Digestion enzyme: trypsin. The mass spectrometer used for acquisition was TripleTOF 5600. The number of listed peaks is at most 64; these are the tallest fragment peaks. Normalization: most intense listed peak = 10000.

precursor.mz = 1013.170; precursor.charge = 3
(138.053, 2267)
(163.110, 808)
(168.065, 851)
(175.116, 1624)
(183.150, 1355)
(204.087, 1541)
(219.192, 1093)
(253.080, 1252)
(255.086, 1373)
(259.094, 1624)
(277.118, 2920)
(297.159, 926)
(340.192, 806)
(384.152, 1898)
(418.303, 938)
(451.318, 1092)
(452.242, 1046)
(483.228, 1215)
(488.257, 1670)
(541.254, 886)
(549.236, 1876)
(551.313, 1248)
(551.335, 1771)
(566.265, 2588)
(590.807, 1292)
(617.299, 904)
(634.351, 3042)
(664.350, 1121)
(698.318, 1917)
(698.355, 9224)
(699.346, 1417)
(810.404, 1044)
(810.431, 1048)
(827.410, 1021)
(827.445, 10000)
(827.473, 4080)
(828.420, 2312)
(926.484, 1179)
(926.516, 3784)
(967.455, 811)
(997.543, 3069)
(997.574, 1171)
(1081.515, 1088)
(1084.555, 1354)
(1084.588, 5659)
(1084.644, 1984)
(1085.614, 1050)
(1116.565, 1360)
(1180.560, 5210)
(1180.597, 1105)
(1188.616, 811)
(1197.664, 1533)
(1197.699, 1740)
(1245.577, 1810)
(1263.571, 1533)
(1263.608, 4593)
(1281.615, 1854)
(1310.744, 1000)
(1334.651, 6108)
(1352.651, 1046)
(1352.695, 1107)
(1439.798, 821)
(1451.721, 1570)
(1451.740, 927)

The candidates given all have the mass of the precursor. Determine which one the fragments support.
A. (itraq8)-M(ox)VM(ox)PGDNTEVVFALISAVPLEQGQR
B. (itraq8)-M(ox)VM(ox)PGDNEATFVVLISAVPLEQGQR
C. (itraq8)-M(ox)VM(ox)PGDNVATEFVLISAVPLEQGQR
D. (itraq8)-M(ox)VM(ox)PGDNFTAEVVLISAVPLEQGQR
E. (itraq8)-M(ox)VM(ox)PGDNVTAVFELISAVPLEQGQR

E, which is (itraq8)-M(ox)VM(ox)PGDNVTAVFELISAVPLEQGQR.

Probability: 99%
Marked peaks: 175.116: y1+ | 488.257: y4+ | 617.299: y5+ | 827.445: y7+ | 926.516: y8+ | 997.543: y9+ | 1084.588: y10+ | 1197.664: y11+ | 1310.744: y12+ | 1439.798: y13+ | 452.242: b1+ | 551.313: b2+ | 698.355: b3+ | 967.455: b6+ | 1081.515: b7+ | 1180.560: b8+ | 1281.615: b9+ | 1352.651: b10+ | 1451.721: b11+ | 810.404: y7-NH3+ | 1084.555: y20-H2O++ | 634.351: b3-CH4SO+ | 1116.565: b8-CH4SO+ | 1263.608: b9-H2O+ | 1334.651: b10-H2O+ | 277.118: internal FE | 384.152: internal PGDN